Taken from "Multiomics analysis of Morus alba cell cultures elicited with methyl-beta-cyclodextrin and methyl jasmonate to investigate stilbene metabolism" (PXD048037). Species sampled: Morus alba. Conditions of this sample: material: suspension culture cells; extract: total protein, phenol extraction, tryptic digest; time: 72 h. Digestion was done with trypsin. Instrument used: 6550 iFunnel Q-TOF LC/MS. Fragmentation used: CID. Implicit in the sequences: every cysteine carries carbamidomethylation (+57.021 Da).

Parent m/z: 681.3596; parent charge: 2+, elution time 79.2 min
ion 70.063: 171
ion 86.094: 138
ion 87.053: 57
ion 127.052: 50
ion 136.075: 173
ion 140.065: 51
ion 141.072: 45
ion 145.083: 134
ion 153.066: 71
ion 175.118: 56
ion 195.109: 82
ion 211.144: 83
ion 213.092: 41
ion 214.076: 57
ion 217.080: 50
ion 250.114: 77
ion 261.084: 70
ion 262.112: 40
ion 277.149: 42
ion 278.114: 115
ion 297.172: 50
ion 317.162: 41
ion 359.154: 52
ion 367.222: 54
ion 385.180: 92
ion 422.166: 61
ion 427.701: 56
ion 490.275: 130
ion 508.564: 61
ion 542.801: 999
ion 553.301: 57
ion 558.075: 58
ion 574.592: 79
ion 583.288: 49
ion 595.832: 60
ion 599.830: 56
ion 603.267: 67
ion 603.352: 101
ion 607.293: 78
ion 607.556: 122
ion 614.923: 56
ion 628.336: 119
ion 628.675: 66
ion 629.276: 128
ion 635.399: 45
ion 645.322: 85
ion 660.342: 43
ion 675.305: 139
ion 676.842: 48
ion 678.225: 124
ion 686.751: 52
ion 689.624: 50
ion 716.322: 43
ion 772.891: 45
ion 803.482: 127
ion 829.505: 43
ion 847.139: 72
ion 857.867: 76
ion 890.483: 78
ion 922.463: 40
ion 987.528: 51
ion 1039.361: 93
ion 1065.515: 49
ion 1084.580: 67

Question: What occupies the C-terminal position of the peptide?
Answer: R, arginine.

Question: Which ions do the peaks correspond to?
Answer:
70.063 Imm-P
86.094 Imm-L/I
136.075 Imm-Y
175.118 y1
211.144 internal LP
250.114 a2
261.084 b2-17
278.114 b2
490.275 y4
542.801 y9^2+
599.830 y10^2+
603.352 y5
890.483 y7
987.528 y8
1084.580 y9

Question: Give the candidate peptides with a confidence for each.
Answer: YNPPWTLPAFR (fairly high)

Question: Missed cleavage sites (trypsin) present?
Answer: Zero.

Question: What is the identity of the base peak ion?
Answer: Peak at m/z 542.801, assigned y9^2+: the last 9 residues (PPWTLPAFR), charge 2+.

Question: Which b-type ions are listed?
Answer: b2.